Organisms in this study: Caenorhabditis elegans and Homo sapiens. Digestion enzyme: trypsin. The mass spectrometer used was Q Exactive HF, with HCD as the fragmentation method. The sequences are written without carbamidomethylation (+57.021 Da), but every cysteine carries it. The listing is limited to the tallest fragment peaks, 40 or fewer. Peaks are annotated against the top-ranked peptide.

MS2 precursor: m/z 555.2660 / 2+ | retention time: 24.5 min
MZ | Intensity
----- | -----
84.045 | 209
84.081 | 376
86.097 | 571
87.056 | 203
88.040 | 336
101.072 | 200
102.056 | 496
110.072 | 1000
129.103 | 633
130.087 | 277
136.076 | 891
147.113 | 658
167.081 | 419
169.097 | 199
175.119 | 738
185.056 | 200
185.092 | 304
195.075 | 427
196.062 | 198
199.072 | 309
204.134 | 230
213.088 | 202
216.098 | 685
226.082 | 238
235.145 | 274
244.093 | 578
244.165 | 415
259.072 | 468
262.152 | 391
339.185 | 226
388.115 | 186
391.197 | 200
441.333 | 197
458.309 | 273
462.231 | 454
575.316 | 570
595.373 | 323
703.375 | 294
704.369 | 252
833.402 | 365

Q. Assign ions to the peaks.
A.
- imm E-H2O, 84.045
- imm K-NH3, 84.081
- a1, 87.056
- imm E, 102.056
- y1-H2O, 129.103
- y1-NH3, 130.087
- imm Y, 136.076
- y1, 147.113
- y2, 204.134
- a2, 216.098
- b2-H2O, 226.082
- b2, 244.093
- y6, 575.316
- y8, 703.375

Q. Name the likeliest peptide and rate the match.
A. NEYGAGTNVGK [99%]